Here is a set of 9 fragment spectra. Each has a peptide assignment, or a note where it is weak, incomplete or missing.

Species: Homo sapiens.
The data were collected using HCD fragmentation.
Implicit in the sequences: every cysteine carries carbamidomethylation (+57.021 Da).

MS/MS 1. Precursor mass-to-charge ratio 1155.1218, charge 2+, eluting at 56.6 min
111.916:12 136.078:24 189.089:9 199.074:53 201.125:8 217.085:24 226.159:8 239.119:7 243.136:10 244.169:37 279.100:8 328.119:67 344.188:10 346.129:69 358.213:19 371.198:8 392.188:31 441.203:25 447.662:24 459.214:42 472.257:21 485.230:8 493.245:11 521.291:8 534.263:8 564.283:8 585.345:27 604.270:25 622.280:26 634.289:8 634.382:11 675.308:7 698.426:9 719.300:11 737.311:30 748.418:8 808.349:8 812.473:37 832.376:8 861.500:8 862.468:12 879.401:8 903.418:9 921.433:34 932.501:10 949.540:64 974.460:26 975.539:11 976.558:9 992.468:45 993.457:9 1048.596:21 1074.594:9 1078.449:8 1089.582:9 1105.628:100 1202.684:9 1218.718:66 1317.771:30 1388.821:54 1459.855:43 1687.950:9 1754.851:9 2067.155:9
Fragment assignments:
* 244.169 = y2+ +PK
* 358.213 = y3+ +N
* 472.257 = y4+ +N
* 585.345 = y5+ +L
* 698.426 = y6+ +L
* 812.473 = y7+ +N
* 949.540 = y8+ +H
* 1048.596 = y9+ +V
* 1105.628 = y10+ +G
* 1218.718 = y11+ +L
* 1317.771 = y12+ +V
* 1388.821 = y13+ +A
* 1459.855 = y14+ +A
* 217.085 = b2+ +DT
* 346.129 = b3+ +E
* 459.214 = b4+ +L
* 622.280 = b5+ +Y
* 737.311 = b6+ +D
* 921.433 = b8+ +LA
* 992.468 = b9+ +A
* 226.159 = y2-H2O+
* 932.501 = y8-NH3+
* 199.074 = b2-H2O+
* 328.119 = b3-H2O+
* 441.203 = b4-H2O+
* 604.270 = b5-H2O+
* 719.300 = b6-H2O+
* 832.376 = b7-H2O+
* 903.418 = b8-H2O+
* 974.460 = b9-H2O+
* 189.089 = a2+
* 243.136 = int. EL
* 279.100 = int. YD
* 344.188 = int. TEL
* 371.198 = int. DLAA
* 392.188 = int. LYD
* 136.078 = imm(Y)
Leading candidate: DTELYDLAAVLGVHNLLNNPK (confident)
Formula: C103H165N27O33; Observed mass: 2308.229 Da

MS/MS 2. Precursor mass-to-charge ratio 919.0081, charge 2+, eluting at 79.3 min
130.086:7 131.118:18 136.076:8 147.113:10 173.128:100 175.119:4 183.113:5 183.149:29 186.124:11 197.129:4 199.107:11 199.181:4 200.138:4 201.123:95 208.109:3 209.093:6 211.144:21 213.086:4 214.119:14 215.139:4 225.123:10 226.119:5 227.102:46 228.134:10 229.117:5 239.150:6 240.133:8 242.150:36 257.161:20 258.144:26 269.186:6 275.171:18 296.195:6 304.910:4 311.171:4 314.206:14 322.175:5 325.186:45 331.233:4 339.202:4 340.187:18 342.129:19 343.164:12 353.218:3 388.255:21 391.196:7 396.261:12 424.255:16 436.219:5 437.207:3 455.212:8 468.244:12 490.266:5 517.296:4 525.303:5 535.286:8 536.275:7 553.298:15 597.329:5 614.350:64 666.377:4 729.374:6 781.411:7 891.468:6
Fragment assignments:
* 147.113 = y1+ +K
* 275.171 = y2+ +Q
* 388.255 = y3+ +I
* 517.296 = y4+ +E
* 614.350 = y5+ +P
* 729.374 = y6+ +D
* 201.123 = b2+ +SL
* 314.206 = b3+ +L
* 130.086 = y1-NH3+
* 257.161 = y2-H2O+
* 258.144 = y2-NH3+
* 597.329 = y5-NH3+
* 183.113 = b2-H2O+
* 296.195 = b3-H2O+
* 424.255 = b4-H2O+
* 173.128 = a2+
* 183.149 = int. PL-CO
* 186.124 = int. NV-CO
* 199.107 = int. PE-CO
* 200.138 = int. LN-CO
* 209.093 = int. PE-H2O
* 211.144 = int. PL
* 213.086 = int. DP
* 214.119 = int. NV
* 226.119 = int. QP
* 227.102 = int. PE
* 228.134 = int. LN
* 229.117 = int. VE
* 242.150 = int. LQ
* 322.175 = int. PEI-H2O
* 325.186 = int. PLN
* 339.202 = int. LQP
* 340.187 = int. PEI
* 342.129 = int. DPE
* 455.212 = int. EIDP
* 468.244 = int. PEIQ
* 553.298 = int. PLNVE
* 666.377 = int. PLNVEI
Leading candidate: SLLQPLNVEIDPEIQK at M+1 (fairly confident); or SLLQPLN[Deamidated]VEIDPEIQK (doubtful)
Formula: C82H138N20O27; Observed mass: 1836.002 Da (M+1 peak)

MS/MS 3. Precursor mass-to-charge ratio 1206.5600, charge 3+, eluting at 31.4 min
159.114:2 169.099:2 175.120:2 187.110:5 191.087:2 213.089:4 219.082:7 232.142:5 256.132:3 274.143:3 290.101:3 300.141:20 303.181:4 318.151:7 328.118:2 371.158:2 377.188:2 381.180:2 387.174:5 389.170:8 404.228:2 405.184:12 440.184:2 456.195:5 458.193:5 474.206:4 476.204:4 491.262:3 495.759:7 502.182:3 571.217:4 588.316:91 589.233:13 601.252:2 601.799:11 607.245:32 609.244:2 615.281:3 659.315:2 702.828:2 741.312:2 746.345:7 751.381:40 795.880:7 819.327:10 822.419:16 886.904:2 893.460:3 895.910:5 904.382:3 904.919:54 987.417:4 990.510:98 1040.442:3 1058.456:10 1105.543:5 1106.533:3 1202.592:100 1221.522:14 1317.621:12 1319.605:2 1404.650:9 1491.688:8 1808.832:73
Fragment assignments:
* 175.120 = y1+ +R
* 232.142 = y2+ +G
* 303.181 = y3+ +A
* 404.228 = y4+ +T
* 491.262 = y5+ +S
* 588.316 = y6+ +P
* 751.381 = y7+ +Y
* 822.419 = y8+ +A
* 893.460 = y9+ +A
* 990.510 = y10+ +P
* 495.759 = y10++
* 1105.543 = y11+ +D
* 1202.592 = y12+ +P
* 601.799 = y12++
* 1317.621 = y13+ +D
* 659.315 = y13++
* 1404.650 = y14+ +S
* 702.828 = y14++
* 1491.688 = y15+ +S
* 746.345 = y15++
* 795.880 = y16++ +V
* 1808.832 = y18+ +MS
* 904.919 = y18++
* 895.910 = y18-H2O++
* 159.114 = int. SV-CO
* 169.099 = int. PA
* 187.110 = int. SV
* 191.087 = int. MS-CO
* 213.089 = int. DP
* 219.082 = int. MS
* 256.132 = int. SVS-H2O
* 274.143 = int. SVS
* 290.101 = int. SSD
* 300.141 = int. MSV-H2O
* 318.151 = int. MSV
* 328.118 = int. DPD
* 381.180 = int. PDPA
* 389.170 = int. VSSD
* 405.184 = int. MSVS
* 615.281 = int. PDPAAY
Leading candidate: [Acetyl]-PDAAEPTSAFLPPTESRMSVSSDPDPAAYPSTAGR (fairly confident)
Formula: C155H237N41O57S; Observed mass: 3616.658 Da

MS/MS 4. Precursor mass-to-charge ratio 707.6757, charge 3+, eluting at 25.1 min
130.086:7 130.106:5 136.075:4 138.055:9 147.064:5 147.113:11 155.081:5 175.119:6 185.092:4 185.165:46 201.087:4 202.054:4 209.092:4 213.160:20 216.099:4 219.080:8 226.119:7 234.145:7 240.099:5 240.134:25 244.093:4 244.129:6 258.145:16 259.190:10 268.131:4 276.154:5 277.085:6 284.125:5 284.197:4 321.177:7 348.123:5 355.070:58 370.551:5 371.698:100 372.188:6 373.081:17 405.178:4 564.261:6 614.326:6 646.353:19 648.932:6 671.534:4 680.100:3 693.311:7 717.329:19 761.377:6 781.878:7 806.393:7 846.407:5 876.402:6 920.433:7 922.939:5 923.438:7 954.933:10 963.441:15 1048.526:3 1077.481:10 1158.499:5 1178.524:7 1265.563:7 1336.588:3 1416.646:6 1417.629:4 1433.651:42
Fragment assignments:
* 147.113 = y1+ +K
* 276.154 = y2+ +E
* 646.353 = y5+ +VRD
* 761.377 = y6+ +D
* 876.402 = y7+ +D
* 963.441 = y8+ +S
* 1077.481 = y9+ +N
* 1178.524 = y10+ +T
* 1265.563 = y11+ +S
* 1336.588 = y12+ +A
* 1433.651 = y13+ +P
* 717.329 = y13++
* 954.933 = y17++
* 213.160 = b2+ +LV
* 284.197 = b3+ +A
* 923.438 = b17++
* 130.086 = y1-NH3+
* 258.145 = y2-H2O+
* 372.188 = y6-H2O++
* 922.939 = y17-CH4SO++
* 185.165 = a2+
* 348.123 = int. AM[Oxidation]E
* 405.178 = int. M[Oxidation]EK
Leading candidate: LVAM[Oxidation]EKPASTNSDDVRDEK (confident)
Formula: C86H145N25O35S; Observed mass: 2120.005 Da

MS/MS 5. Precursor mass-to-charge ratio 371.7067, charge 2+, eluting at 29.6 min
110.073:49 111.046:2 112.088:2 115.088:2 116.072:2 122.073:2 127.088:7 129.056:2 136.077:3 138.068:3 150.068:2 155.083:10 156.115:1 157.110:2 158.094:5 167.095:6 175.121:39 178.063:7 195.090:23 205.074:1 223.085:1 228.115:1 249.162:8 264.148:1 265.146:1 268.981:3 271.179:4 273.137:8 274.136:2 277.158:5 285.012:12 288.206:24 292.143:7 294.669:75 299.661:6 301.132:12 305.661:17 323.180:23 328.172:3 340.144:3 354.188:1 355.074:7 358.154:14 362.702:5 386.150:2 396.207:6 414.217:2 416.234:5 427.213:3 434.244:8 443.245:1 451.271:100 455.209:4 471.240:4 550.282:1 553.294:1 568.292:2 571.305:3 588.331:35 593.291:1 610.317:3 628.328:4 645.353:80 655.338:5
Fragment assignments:
* 175.121 = y1+ +R
* 288.206 = y2+ +L
* 451.271 = y3+ +Y
* 588.331 = y4+ +H
* 294.669 = y4++
* 645.353 = y5+ +G
* 323.180 = y5++
* 155.083 = b2+ +PG
* 292.143 = b3+ +H
* 455.209 = b4+ +Y
* 568.292 = b5+ +L
* 157.110 = y1-H2O+
* 158.094 = y1-NH3+
* 271.179 = y2-NH3+
* 434.244 = y3-NH3+
* 571.305 = y4-NH3+
* 628.328 = y5-NH3+
* 274.136 = b3-H2O+
* 550.282 = b5-H2O+
* 127.088 = a2+
* 264.148 = a3+
* 427.213 = a4+
* 362.702 = p-H2O++
* 167.095 = int. GH-CO
* 195.090 = int. GH
* 249.162 = int. YL-CO
* 273.137 = int. HY-CO
* 277.158 = int. YL
* 301.132 = int. HY
* 358.154 = int. GHY
* 414.217 = int. HYL
* 471.240 = int. GHYL
* 110.073 = imm(H)
* 112.088 = imm(R-NH3)
* 136.077 = imm(Y)
Leading candidate: PGHYLR (confident)
Formula: C34H51N11O8; Observed mass: 741.399 Da

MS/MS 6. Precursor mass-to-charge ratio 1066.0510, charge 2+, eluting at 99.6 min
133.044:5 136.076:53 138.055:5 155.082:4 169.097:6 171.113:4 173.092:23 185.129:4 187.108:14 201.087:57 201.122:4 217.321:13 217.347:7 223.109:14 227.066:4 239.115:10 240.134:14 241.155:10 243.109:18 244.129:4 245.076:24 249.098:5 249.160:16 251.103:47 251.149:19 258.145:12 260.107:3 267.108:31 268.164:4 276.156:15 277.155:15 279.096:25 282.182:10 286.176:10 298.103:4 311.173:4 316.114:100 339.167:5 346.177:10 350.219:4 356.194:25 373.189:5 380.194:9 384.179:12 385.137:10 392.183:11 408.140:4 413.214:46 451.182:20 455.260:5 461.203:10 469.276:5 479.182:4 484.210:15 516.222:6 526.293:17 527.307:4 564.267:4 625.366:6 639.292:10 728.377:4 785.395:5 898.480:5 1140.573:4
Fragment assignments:
* 276.156 = y2+ +EK
* 413.214 = y3+ +H
* 526.293 = y4+ +L
* 625.366 = y5+ +V
* 785.395 = y6+ +C
* 898.480 = y7+ +L
* 1140.573 = y9+ +NQ
* 201.087 = b2+ +AE
* 316.114 = b3+ +D
* 479.182 = b4+ +Y
* 258.145 = y2-H2O+
* 298.103 = b3-H2O+
* 173.092 = a2+
* 451.182 = a4+
* 268.164 = int. SVV-H2O
* 286.176 = int. SVV
* 350.219 = int. VLH
* 356.194 = int. LNQ
* 373.189 = int. LCV
* 380.194 = int. LHE
* 392.183 = int. DYL
* 408.140 = int. EDY
* 455.260 = int. VLNQ
* 469.276 = int. LNQL
* 516.222 = int. NQLC
* 133.044 = imm(C(cam))
* 136.076 = imm(Y)
Leading candidate: AEDYLSVVLNQLCVLHEK at M+1 (fairly confident)
Formula: C94H152N24O30S; Observed mass: 2130.087 Da (M+1 peak)

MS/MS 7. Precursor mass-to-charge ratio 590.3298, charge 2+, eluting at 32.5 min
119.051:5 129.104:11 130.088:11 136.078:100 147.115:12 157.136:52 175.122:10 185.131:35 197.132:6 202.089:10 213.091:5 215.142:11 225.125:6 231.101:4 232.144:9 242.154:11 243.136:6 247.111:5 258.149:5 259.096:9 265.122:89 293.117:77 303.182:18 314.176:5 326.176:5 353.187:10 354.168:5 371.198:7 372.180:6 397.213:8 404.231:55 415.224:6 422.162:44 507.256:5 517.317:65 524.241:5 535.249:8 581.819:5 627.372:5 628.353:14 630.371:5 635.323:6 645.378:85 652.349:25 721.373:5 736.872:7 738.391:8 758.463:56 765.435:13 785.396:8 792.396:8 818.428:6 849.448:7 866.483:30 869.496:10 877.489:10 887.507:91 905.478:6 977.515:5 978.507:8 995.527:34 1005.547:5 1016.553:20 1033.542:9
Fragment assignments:
* 147.115 = y1+ +K
* 293.117 = b2+ +YE
* 422.162 = b3+ +E
* 535.249 = b4+ +L
* 792.396 = b6+ +KE
* 905.478 = b7+ +I
* 129.104 = y1-H2O+
* 130.088 = y1-NH3+
* 1016.553 = b8-NH3+
* 265.122 = a2+
* 507.256 = a4+
* 372.180 = int. EEL
* 136.078 = imm(Y)
Leading candidate: YEELKEIKK (tentative)
Observed mass: 1178.645 Da

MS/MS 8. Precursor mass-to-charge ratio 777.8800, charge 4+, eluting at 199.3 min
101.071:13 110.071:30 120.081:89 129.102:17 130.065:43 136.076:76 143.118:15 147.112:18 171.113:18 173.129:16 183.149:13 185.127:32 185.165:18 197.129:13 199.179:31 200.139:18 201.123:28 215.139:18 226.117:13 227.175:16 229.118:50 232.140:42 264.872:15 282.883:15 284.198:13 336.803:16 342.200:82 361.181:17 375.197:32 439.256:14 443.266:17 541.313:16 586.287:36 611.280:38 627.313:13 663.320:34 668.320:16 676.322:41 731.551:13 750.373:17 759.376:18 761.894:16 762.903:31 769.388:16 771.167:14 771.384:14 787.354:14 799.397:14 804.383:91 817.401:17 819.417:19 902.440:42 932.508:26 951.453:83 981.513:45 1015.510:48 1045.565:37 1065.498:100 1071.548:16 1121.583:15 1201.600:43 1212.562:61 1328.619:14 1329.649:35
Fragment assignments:
* 232.140 = y2+ +GR
* 361.181 = y3+ +E
* 676.322 = y6+ +TDV
* 804.383 = y7+ +Q
* 951.453 = y8+ +F
* 1065.498 = y9+ +N
* 1212.562 = y10+ +F
* 663.320 = y11++ +L
* 787.354 = y7-NH3+
* 769.388 = b13-H2O++
* 342.200 = int. N[Deamidated]IL
* 101.071 = imm(Q)
* 120.081 = imm(F)
Leading candidate: WN[Deamidated]ILALDGSNWQRIDLFNFQTDVEGR (tentative); or WNILALDGSN[Deamidated]WQRIDLFNFQTDVEGR (doubtful); or WNILALDGSNWQ[Deamidated]RIDLFNFQTDVEGR (doubtful)
Observed mass: 3107.491 Da

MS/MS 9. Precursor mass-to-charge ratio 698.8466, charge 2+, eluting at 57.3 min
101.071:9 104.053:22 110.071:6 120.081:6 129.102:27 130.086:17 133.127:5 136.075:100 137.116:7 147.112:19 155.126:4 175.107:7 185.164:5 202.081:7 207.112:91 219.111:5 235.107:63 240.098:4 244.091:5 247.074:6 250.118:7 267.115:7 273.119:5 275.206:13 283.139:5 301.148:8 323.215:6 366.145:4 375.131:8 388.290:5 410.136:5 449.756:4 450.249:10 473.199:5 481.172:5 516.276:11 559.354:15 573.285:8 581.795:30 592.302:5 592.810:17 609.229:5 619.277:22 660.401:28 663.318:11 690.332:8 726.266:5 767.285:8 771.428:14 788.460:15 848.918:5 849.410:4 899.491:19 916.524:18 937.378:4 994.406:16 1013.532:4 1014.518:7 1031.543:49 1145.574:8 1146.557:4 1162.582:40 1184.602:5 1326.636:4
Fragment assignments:
* 147.112 = y1+ +K
* 275.206 = y2+ +K
* 388.290 = y3+ +L
* 559.354 = y5+ +GN
* 660.401 = y6+ +T
* 788.460 = y7+ +Q
* 916.524 = y8+ +Q
* 1031.543 = y9+ +D
* 516.276 = y9++
* 1162.582 = y10+ +M
* 581.795 = y10++
* 663.318 = y11++ +Y
* 235.107 = b2+ +AY
* 366.145 = b3+ +M
* 481.172 = b4+ +D
* 609.229 = b5+ +Q
* 129.102 = y1-H2O+
* 130.086 = y1-NH3+
* 771.428 = y7-NH3+
* 899.491 = y8-NH3+
* 449.756 = y8-H2O++
* 450.249 = y8-NH3++
* 1013.532 = y9-H2O+
* 1014.518 = y9-NH3+
* 573.285 = y10-NH3++
* 207.112 = a2+
* 690.332 = p-NH3++
* 244.091 = int. DQ
* 247.074 = int. MD
* 273.119 = int. TGN
* 375.131 = int. MDQ
* 410.136 = int. YMD
* 473.199 = int. DQQT
* 101.071 = imm(Q)
* 104.053 = imm(M)
* 136.075 = imm(Y)
Leading candidate: AYMDQQTGNLKK (confident)
Formula: C59H97N17O20S; Observed mass: 1395.679 Da